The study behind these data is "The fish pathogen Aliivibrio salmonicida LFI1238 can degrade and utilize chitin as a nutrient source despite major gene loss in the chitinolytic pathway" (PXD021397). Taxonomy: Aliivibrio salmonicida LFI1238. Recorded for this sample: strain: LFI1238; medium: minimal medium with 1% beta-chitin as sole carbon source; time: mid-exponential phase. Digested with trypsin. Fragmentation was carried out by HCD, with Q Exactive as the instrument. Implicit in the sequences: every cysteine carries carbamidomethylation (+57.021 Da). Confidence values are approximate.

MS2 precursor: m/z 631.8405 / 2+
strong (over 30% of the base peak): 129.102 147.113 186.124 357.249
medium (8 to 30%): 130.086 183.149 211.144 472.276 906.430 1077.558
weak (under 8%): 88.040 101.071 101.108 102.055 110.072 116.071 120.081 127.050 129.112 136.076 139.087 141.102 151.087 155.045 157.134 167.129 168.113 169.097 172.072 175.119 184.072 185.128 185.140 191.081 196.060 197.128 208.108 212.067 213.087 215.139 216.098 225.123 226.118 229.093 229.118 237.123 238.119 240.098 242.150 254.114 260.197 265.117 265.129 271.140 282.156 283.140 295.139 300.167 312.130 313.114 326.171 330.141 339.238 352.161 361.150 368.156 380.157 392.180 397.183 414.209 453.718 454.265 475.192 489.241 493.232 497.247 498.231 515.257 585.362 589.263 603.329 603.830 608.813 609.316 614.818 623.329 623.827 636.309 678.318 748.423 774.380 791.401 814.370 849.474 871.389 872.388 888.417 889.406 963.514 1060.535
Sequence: GKNNTYLDPIK (secure, 99%)
Molecular formula: C56H91N15O18
Monoisotopic mass: 1261.6667 Da
Error: -0.2 ppm
Intensity explained: 82%
Bond coverage: 10 of 10
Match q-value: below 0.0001
Precursor neutral mass: 1261.666 Da
Order not fixed by the main ion series: none
Labelled peaks:
147.113	y1 +K
260.197	y2 +I
357.249	y3 +P
472.276	y4 +D
585.362	y5 +L
748.423	y6 +Y
849.474	y7 +T
963.514	y8 +N
1077.558	y9 +N
603.329	y10++ +K
186.124	b2 +GK
300.167	b3 +N
414.209	b4 +N
515.257	b5 +T
678.318	b6 +Y
791.401	b7 +L
906.430	b8 +D
453.718	b8++
129.102	y1-H2O
130.086	y1-NH3
339.238	y3-H2O
454.265	y4-H2O
1060.535	y9-NH3
168.113	b2-H2O
169.097	b2-NH3
282.156	b3-H2O
283.140	b3-NH3
397.183	b4-NH3
497.247	b5-H2O
498.231	b5-NH3
774.380	b7-NH3
888.417	b8-H2O
889.406	b8-NH3
623.329	precursor-NH3++
183.149	internal PI-CO
211.144	internal PI
213.087	internal DP
216.098	internal NT
229.093	internal NN
229.118	internal LD
237.123	internal TY-CO
265.117	internal TY
312.130	internal NNT-H2O
326.171	internal LDP
330.141	internal NNT
392.180	internal YLD
493.232	internal TYLD
88.040	imm(D)
101.108	imm(K)
136.076	imm(Y)
603.830	y10++ M+1
623.827	precursor-NH3++ M+1